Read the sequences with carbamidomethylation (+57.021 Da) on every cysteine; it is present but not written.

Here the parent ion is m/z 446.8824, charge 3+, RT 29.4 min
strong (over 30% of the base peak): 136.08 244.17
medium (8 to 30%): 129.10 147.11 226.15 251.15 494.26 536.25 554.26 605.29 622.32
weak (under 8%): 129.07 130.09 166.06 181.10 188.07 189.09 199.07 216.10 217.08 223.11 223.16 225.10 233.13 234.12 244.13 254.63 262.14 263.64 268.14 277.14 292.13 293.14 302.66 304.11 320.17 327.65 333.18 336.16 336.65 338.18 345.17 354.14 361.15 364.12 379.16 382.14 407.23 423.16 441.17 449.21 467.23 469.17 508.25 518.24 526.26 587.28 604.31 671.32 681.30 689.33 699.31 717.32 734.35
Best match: IHSESYQSYPK [confident]
Molecular formula: C60H87N15O20; Theoretical neutral mass: 1337.6252 Da; Error: +0.1 ppm; Cleavages seen: 9 of 10; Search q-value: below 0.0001; From protein: Talin-1 isoform X1 (LOC113499982, A0A7E5W6Y1); Protein positions: 3376-3386; Neutral mass: 1337.625 Da; Stretches of unproven order: I1-H2
Peaks accounted for: y1-H2O (129.10), y1-NH3 (130.09), imm. Y (136.08), y1 (147.11), internal SE-CO (189.09), internal SE-H2O (199.07), internal QS (216.10), internal SE (217.08), a2 (223.16), internal HS (225.10), y2-H2O (226.15), y2 (244.17), b2 (251.15), internal YQ (292.13), y5-H2O++ (302.66), internal SES (304.11), b3-H2O (320.17), b3 (338.18), internal HSE (354.14), internal SYQ-H2O (361.15), internal SYQ (379.16), y3 (407.23), internal HSES (441.17), b4-H2O (449.21), b4 (467.23), y4 (494.26), a5 (526.26), b5-H2O (536.25), b5 (554.26), y5-H2O (604.31), y5-NH3 (605.29), y5 (622.32), a6 (689.33), b6-H2O (699.31), b6 (717.32)

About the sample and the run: Sample source (organism): Trichoplusia ni. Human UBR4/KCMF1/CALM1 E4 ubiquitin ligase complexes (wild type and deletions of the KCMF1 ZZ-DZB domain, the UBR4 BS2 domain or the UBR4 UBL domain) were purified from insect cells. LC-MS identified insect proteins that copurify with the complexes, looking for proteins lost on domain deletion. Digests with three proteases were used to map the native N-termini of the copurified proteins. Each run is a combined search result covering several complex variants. Sample conditions: strain: High Five cells; material: purified recombinant human UBR4/KCMF1/CALM1 complex with copurified insect proteins; extract: HisTrap affinity and size-exclusion purification. Digestion protease: trypsin. Run on Orbitrap Exploris 480, fragmented with HCD.